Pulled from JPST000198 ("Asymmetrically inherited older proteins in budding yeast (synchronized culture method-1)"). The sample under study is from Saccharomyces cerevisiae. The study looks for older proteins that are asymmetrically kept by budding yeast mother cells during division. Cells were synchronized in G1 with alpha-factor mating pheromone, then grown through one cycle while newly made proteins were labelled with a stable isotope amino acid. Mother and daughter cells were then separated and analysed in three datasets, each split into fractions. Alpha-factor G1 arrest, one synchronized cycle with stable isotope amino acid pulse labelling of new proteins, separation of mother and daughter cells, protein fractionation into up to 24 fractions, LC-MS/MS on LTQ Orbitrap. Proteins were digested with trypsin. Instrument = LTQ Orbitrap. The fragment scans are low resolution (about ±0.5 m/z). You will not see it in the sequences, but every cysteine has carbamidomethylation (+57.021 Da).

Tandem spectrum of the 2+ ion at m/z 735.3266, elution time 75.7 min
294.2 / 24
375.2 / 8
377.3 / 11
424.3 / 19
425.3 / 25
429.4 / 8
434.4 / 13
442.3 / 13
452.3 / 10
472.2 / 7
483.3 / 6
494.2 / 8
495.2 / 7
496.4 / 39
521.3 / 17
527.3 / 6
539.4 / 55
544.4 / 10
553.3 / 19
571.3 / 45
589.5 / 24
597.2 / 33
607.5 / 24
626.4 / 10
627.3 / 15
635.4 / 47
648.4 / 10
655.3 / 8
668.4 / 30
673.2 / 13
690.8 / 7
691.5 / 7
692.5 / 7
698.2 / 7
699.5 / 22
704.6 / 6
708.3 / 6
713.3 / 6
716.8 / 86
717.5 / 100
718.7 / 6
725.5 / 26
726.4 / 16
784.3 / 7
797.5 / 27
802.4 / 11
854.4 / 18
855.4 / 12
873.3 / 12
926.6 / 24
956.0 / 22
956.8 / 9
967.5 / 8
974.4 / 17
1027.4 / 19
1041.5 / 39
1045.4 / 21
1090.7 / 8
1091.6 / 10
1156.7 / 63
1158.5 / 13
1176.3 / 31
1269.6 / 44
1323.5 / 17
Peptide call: AEIDDEEATAMFK
Chance of being right: 99%
PTMs: none
Formula: C62H96N14O25S
Calculated monoisotopic mass: 1468.6392 Da
Error: -0.4 ppm
Share of listed intensity explained: 47%
Bond coverage: 11 of 12
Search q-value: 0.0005
Protein match: Ino eighty subunit 1 (IES1, P43579)
Precursor neutral mass: 1468.639 Da
Residues whose order the peaks leave open: A1-E2
Fragment matches: y2 = 294.2, y3 = 425.3, b4 = 429.4, y4 = 496.4, y9²⁺ = 521.3, b5-NH3 = 527.3, b5 = 544.4, y5 = 597.2, y11²⁺ = 635.4, b6-H2O = 655.3, y6 = 668.4, b6 = 673.2, y12-H2O²⁺ = 690.8, b7-H2O = 784.3, y7 = 797.5, b7 = 802.4, b8 = 873.3, y8 = 926.6, b9 = 974.4, b10-H2O = 1027.4, y9 = 1041.5, b10 = 1045.4, y10 = 1156.7, b11-H2O = 1158.5, b11 = 1176.3, y11 = 1269.6, b12 = 1323.5